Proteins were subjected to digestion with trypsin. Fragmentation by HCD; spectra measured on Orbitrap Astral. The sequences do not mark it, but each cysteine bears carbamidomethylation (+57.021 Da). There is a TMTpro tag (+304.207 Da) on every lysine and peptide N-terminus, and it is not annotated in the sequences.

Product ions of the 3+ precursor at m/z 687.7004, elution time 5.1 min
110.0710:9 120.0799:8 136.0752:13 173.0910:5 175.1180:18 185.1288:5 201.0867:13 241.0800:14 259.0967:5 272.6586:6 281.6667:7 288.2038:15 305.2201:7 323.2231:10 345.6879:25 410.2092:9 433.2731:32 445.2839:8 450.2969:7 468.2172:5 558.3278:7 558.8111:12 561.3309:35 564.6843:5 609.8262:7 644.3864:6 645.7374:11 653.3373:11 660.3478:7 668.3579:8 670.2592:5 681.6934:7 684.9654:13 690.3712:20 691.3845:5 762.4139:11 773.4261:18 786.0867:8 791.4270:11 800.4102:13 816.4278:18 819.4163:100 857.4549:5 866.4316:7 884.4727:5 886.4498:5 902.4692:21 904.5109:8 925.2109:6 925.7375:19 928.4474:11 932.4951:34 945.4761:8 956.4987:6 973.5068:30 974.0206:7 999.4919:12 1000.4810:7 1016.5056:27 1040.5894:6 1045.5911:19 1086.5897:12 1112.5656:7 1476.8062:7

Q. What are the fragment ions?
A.
175.1180 → y1 +R
288.2038 → y2 +L
445.2839 → y3 +R[Deamidated]
816.4278 → y6 +ENQ
945.4761 → y7 +E
1016.5056 → y8 +A
433.2731 → b1 +Q
561.3309 → b2 +Q
690.3712 → b3 +E
819.4163 → b4 +E
932.4951 → b5 +L
1045.5911 → b6 +L
928.4474 → y7-NH3
999.4919 → y8-NH3
1112.5656 → y9-NH3
681.6934 → parent-H2O+++
173.0910 → internal AE-CO
185.1288 → internal LA
201.0867 → internal AE

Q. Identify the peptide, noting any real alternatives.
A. QQEELLAEENQR[Deamidated]LR [0.85]

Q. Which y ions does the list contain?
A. y1, y2, y3, y6, y7 and y8.

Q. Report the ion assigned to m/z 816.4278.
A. Peak at m/z 816.4278, assigned y6: the last 6 residues (ENQRLR), charge 1+.

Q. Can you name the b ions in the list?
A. b1, b2, b3, b4, b5 and b6.